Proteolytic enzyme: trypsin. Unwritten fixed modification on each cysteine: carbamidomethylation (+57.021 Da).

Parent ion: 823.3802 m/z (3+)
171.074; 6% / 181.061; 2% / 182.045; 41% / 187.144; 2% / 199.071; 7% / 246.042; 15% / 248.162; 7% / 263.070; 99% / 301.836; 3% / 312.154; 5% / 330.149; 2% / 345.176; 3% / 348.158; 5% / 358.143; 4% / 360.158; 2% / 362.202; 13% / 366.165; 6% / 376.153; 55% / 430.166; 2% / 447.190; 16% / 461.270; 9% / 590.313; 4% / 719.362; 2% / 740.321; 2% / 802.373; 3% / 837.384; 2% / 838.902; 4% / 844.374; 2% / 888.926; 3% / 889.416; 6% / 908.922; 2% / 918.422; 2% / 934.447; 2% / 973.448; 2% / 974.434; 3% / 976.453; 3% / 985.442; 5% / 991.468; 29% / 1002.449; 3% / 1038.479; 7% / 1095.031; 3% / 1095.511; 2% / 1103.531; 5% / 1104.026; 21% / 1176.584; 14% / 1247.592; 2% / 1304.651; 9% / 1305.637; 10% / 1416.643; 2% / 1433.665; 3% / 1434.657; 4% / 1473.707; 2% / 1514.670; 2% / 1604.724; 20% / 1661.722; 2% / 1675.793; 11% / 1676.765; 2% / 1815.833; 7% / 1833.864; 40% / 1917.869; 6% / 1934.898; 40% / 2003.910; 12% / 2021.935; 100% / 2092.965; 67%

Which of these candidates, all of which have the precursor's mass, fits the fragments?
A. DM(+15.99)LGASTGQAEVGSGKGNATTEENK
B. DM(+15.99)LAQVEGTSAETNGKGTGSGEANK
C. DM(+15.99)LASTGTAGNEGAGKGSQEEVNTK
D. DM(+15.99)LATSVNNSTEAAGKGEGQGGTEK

It is C, DM(+15.99)LASTGTAGNEGAGKGSQEEVNTK.

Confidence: very strong, 99%
Fragment matches: [(199.07, "b2-CH4SO+"), (248.16, "y2+"), (263.07, "b2+"), (312.15, "b3-CH4SO+"), (345.18, "y3-NH3+"), (348.16, "a3+"), (358.14, "b3-H2O+"), (362.20, "y3+"), (376.15, "b3+"), (447.19, "b4+"), (461.27, "y4+"), (590.31, "y5+"), (719.36, "y6+"), (888.93, "y18++"), (908.92, "y19-NH3++"), (934.45, "y8+"), (973.45, "y9-H2O+"), (974.43, "y9-NH3+"), (991.47, "y9+"), (1002.45, "y21-H2O++"), (1038.48, "y22-NH3++"), (1095.03, "y23-NH3++"), (1103.53, "y23++"), (1176.58, "y11+"), (1304.65, "y13+"), (1416.64, "y14-NH3+"), (1433.67, "y14+"), (1434.66, "y14+ isotope"), (1604.72, "y16+"), (1675.79, "y17+"), (1815.83, "y19-H2O+"), (1833.86, "y19+"), (1917.87, "y20-NH3+"), (1934.90, "y20+"), (2003.91, "y21-H2O+"), (2021.94, "y21+"), (2092.97, "y22+")]